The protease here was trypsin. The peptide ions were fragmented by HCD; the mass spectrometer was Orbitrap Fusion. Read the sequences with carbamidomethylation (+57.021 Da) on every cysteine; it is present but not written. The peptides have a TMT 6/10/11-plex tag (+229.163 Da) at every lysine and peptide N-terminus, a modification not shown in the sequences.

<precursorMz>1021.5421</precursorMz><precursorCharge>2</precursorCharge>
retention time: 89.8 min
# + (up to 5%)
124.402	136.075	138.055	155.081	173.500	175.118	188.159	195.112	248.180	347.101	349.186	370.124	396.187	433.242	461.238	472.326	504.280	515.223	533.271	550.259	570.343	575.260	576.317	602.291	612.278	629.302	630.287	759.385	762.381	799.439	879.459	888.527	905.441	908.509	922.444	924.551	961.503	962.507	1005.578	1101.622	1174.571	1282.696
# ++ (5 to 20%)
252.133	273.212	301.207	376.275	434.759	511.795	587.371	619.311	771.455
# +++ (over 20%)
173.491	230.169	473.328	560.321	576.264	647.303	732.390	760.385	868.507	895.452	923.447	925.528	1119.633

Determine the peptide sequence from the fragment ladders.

Precursor at m/z 1021.5421 and 2+, hence neutral mass 2041.070 Da.

y series from the C-terminal end, starting value H2O + H+ (19.018):
y1 376.275: +357.257 = K(+229.16)
y2 473.328: +97.053 = P
y3 587.371: +114.043 = N
y5 771.455: +184.084 = tentatively P + S, order unknown
y6 868.507: +97.052 = P
y7 925.528: +57.021 = G
y9 1119.633: +194.105 = maybe P + P
y10 1282.696: +163.063 = Y
End of the y ladder to MH+: 759.38 = a gap of unknown composition

From the N-terminus, the b series, with one proton (1.007) as its origin:
b1 301.207: +300.200 = A with the terminal +229.16
b2 461.238: +160.031 = C(+57.02)
b3 576.264: +115.026 = D
b4 647.303: +71.039 = A
b5 760.385: +113.082 = L/I
b6 923.447: +163.062 = Y
b(n) 1174.571: +251.124 = a gap of unknown composition

Sequence with mass gaps: ACDALY<194.105>GP<184.084>NPK. I and L are not distinguished.

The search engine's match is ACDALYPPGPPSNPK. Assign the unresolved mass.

194.105 = PP (calculated 194.106)
184.084 = PS (calculated 184.085)
Whole peptide: calculated 2041.071 Da, measured 2041.070.

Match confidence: confident
Assigned peaks: 760.385 (b5), 923.447 (b6), 647.303 (b4), 576.264 (b3), 473.328 (y2), 1119.633 (y9), 560.321 (y9^2), 925.528 (y7), 868.507 (y6), 230.169 (whole tag), 895.452 (a6), 732.390 (a5), 771.455 (y5), 301.207 (b1), 376.275 (y1), 587.371 (y3), 273.212 (a1), 252.133 (int PPG), 511.795 (y8^2), 396.187 (int PPSN), 461.238 (b2), 533.271 (int PPGPPS), 1101.622 (y9-H2O), 1282.696 (y10), 136.075 (immonium Y), 1174.571 (b9), 433.242 (a2), 349.186 (int PPGP), 155.081 (int PG), 550.259 (int PGPPSN), 347.101 (int CDA), 908.509 (y7-NH3), 570.343 (y3-NH3), 905.441 (b6-H2O), 195.112 (int PP)